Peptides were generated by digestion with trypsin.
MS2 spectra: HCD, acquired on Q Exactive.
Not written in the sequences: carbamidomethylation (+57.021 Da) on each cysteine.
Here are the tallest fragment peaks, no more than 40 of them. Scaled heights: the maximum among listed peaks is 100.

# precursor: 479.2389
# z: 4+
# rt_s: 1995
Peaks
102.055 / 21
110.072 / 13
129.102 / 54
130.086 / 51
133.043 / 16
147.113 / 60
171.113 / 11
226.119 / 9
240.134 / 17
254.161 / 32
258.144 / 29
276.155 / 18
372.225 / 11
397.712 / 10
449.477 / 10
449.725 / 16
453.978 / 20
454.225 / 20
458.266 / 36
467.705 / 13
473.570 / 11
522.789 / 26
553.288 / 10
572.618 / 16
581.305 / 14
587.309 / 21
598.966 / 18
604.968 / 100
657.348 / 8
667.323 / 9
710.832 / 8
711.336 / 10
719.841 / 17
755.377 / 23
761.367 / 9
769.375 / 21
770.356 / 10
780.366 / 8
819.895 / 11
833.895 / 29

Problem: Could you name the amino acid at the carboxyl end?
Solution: Lysine (K)

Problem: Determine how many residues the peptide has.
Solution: 16 residues long.

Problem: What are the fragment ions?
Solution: 147.113: y1 +K; 276.155: y2 +E; 458.266: y8 2+; 522.789: y9 2+ +E; 587.309: y10 2+ +E; 667.323: y11 2+ +C; 780.366: y13 2+ +PE; 572.618: y14 3+ +R; 604.968: y15 3+ +P; 453.978: y15 4+; 581.305: b5; 770.356: b13 2+; 819.895: b14 2+ +V; 129.102: y1-H2O; 130.086: y1-NH3; 258.144: y2-H2O; 761.367: b13-H2O 2+; 171.113: a2; 254.161: internal PR; 102.055: Imm-E; 133.043: Imm-C(cam); 454.225: y15 4+ iso1

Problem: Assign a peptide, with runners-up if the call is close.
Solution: TPRPECEESRPLSVEK
P(correct): 0.99